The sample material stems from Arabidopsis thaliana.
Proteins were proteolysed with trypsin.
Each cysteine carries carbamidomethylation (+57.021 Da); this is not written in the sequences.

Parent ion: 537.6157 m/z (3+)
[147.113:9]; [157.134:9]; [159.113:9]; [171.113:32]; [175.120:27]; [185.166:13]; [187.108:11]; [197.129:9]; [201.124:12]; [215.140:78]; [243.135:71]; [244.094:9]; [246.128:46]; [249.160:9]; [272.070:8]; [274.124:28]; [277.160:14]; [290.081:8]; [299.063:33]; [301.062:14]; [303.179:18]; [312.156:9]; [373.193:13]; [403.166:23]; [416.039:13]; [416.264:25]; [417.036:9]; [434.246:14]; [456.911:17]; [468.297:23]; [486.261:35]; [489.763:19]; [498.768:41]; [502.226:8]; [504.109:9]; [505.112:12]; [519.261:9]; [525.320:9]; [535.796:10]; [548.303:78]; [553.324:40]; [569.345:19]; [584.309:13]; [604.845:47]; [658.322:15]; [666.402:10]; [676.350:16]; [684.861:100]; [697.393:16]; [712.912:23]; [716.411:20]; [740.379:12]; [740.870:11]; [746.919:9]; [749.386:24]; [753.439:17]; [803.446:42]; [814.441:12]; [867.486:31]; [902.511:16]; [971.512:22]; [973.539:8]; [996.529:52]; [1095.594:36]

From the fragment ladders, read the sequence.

The precursor at m/z 537.6157 with charge 3+ has a neutral mass of 1609.825 Da.

y ions read from the C-terminal end; the starting point is water plus a proton (19.018):
y1 175.120: +156.102 = R
y2 303.179: +128.059 = Q
y3 416.264: +113.085 = L/I
y4 553.324: +137.060 = H
y5 666.402: +113.078 = L/I
y6 753.439: +87.037 = S
y7 867.486: +114.047 = N
y8 996.529: +129.043 = E
y9 1095.594: +99.065 = V
From the end of the y ladder to the whole peptide (MH+): 515.24 = an unread stretch

Stepping through the b ions from the N-terminus, beginning from a proton (1.007):
b2 243.135: +242.128 = a gap (could be E + L/I, or K + N, in either order)
b3 403.166: +160.031 = C(+57.02)

Joining the ladders at b 403.166 and y 1095.594: 113.08 = L/I

Together the steps give (242.128 Da)CLVENSLHLQR, with each open stretch written as its mass. Each L may be isoleucine.

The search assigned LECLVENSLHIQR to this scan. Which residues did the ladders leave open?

Gap 242.128 -> LE (242.127)
Calculated mass 1609.825 Da; observed 1609.825 Da.

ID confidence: confident
Explained peaks: y1+ = 175.120 | internal-SL = 201.124 | a2+ = 215.140 | b2+ = 243.135 | internal-EN = 244.094 | internal-CL-CO = 246.128 | internal-EC-H2O = 272.070 | internal-CL = 274.124 | internal-EC = 290.081 | y2+ = 303.179 | internal-CLV = 373.193 | b3+ = 403.166 | y3+ = 416.264 | y7++ = 434.246 | y11+++ = 456.911 | y8-H2O++ = 489.763 | y8++ = 498.768 | y9++ = 548.303 | y4+ = 553.324 | y10++ = 604.845 | y5+ = 666.402 | y11-NH3++ = 676.350 | y11++ = 684.861 | y12-H2O++ = 740.379 | y12-NH3++ = 740.870 | y12++ = 749.386 | y6+ = 753.439 | y7+ = 867.486 | y8+ = 996.529 | y9+ = 1095.594